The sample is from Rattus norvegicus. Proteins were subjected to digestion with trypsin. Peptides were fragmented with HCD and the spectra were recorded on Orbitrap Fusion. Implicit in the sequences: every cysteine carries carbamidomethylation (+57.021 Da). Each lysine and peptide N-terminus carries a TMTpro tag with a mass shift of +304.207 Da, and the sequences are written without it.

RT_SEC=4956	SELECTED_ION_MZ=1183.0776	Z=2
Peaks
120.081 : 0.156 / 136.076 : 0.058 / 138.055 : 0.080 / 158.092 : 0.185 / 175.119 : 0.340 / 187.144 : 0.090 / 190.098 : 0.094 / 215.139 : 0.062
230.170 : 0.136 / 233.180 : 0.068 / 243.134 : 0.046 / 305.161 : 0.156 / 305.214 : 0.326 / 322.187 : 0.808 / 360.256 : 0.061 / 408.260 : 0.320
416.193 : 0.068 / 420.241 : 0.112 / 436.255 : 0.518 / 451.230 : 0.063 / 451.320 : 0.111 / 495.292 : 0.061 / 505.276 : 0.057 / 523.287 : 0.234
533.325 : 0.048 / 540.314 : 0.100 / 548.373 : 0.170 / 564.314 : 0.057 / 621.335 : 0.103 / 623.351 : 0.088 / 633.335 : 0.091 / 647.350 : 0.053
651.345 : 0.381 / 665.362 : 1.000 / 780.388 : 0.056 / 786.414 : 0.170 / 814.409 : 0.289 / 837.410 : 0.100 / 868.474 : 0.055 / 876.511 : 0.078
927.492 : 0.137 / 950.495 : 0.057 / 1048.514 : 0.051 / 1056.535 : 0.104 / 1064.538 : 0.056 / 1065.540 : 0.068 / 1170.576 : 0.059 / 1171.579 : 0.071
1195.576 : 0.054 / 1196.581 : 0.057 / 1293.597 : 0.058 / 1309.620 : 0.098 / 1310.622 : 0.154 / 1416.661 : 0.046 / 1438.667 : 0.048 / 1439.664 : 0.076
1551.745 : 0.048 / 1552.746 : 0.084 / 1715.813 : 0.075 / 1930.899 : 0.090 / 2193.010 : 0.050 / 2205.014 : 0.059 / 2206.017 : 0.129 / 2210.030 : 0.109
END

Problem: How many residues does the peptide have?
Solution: Residue count: 17.

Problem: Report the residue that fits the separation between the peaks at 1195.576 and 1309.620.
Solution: Observed 114.044, residue mass 114.043, matched to asparagine (N).

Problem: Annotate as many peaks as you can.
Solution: 175.119 = y1, 322.187 = y2, 451.230 = y3, 564.314 = y4, 665.362 = y5, 780.388 = y6, 837.410 = y7, 950.495 = y8, 1064.538 = y9, 1195.576 = y10, 1309.620 = y11, 1438.667 = y12, 1551.745 = y13, 436.255 = b1, 523.287 = b2, 651.345 = b3, 814.409 = b4, 927.492 = b5, 1056.535 = b6, 1170.576 = b7, 158.092 = y1-NH3, 305.161 = y2-NH3, 647.350 = y5-H2O, 505.276 = b2-H2O, 633.335 = b3-H2O, 408.260 = a1, 495.292 = a2, 623.351 = a3, 786.414 = a4, 187.144 = int. TI-CO, 215.139 = int. TI, 243.134 = int. LE, 416.193 = int. MNIG, 120.081 = immonium F, 136.076 = immonium Y, 305.214 = whole tag, 1065.540 = y9 13C, 1171.579 = b7 13C, 1196.581 = y10 13C, 1310.622 = y11 13C, 1439.664 = y12 13C, 1552.746 = y13 13C

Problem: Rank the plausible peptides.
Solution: MSQYLENMNIGDTIEFR (confidence 99%)

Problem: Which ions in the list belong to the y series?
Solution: y1, y2, y3, y4, y5, y6, y7, y8, y9, y10, y11, y12 and y13.

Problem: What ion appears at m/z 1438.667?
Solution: Identity of m/z 1438.667: y12 - the last 12 residues (ENMNIGDTIEFR), charge 1+.